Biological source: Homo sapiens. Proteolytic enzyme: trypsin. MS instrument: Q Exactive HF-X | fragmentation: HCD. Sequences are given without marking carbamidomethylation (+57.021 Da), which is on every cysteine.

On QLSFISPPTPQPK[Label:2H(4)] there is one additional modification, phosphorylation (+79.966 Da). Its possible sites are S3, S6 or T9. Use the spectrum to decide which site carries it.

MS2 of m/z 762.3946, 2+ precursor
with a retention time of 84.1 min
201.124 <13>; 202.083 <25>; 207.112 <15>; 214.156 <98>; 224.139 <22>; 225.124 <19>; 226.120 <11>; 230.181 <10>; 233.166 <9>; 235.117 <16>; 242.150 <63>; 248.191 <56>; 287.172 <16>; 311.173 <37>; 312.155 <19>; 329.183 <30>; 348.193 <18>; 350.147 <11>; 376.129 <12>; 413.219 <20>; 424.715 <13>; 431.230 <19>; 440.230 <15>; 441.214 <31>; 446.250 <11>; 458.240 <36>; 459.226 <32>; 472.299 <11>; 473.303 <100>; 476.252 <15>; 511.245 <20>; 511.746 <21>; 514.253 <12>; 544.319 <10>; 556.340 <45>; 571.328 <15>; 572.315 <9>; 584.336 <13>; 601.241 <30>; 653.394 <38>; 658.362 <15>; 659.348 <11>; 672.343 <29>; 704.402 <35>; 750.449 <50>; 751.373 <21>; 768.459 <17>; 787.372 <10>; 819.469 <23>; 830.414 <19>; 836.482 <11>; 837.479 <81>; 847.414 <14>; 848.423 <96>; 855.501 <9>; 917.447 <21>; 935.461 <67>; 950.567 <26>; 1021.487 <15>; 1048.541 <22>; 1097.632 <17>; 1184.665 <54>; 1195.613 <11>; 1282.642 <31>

The assignment to T9 agrees with y7 2+ at 424.715, y6 at 751.373 and y7 at 848.423, while the assignment to S6 does not. The site that agrees with b3 at 329.183, y7 at 848.423 and y8 at 935.461 is T9 and not S3. It sits on T9: QLSFISPPT[Phospho]PQPK[Label:2H(4)].

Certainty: 99%
Fragment annotation: 248.191 y2, 473.303 y4, 751.373 y6, 848.423 y7, 424.715 y7 2+, 935.461 y8, 1048.541 y9, 1195.613 y10, 1282.642 y11, 242.150 b2, 329.183 b3, 476.252 b4, 230.181 y2-H2O, 556.340 y5-H3PO4, 653.394 y6-H3PO4, 750.449 y7-H3PO4, 830.414 y7-H2O, 837.479 y8-H3PO4, 917.447 y8-H2O, 950.567 y9-H3PO4, 1097.632 y10-H3PO4, 1184.665 y11-H3PO4, 224.139 b2-H2O, 225.124 b2-NH3, 311.173 b3-H2O, 312.155 b3-NH3, 458.240 b4-H2O, 459.226 b4-NH3, 571.328 b5-H2O, 572.315 b5-NH3, 658.362 b6-H2O, 659.348 b6-NH3, 214.156 a2, 201.124 int(LS), 226.120 int(PQ), 348.193 int(LSF), 376.129 int(PPT[Phospho]), 601.241 int(PPT[Phospho]PQ)